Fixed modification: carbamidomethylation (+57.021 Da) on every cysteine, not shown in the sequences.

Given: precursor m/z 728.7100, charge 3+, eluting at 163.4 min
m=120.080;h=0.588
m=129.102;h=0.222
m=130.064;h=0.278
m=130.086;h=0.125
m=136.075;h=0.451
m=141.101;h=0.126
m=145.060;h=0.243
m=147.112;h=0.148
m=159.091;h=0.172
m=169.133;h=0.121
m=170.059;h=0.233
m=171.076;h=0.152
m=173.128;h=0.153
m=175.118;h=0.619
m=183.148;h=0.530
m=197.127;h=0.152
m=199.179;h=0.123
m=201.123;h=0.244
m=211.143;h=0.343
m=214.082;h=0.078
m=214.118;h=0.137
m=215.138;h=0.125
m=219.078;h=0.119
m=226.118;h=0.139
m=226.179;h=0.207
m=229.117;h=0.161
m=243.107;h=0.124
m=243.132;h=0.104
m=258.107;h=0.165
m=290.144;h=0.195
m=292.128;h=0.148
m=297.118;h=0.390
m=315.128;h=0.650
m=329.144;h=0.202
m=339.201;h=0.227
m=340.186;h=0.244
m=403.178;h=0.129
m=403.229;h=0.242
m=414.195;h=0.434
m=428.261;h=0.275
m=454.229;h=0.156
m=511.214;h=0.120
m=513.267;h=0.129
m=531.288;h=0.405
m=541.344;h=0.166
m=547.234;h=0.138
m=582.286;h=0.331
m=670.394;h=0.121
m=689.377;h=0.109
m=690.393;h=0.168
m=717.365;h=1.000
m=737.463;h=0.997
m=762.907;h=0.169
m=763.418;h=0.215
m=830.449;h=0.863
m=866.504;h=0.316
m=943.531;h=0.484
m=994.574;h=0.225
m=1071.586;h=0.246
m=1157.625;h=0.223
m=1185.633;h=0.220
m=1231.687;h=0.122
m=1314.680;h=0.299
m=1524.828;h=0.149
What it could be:
* [Carbamyl]-TSTVDLPIENQLLWQIDR (0.99)
Calculated monoisotopic mass: 2183.1222 Da | Error: -6.4 ppm | From protein: Heat shock 70 kDa protein 4 (HSPA4, P34932) | Position in protein: 574-591
Peak identities: y5 at 717.365; y6 at 830.449; b3-H2O at 315.128; y1 at 175.118; y7 at 943.531; b4-H2O at 414.195; y4 at 531.288; int. PIENQ at 582.286; y10 at 1314.680; y8 at 1071.586; int. PIE at 340.186; b1 at 145.060; y3 at 403.229; y9 at 1185.633; y2 at 290.144; immonium W at 159.091; y12 2+ at 762.907; int. PIEN at 454.229; b5 at 547.234; int. STVD at 403.178; b2-H2O at 214.082

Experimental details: Organism of origin: Homo sapiens. Proteins were cut into peptides with trypsin. Dissociation method: HCD.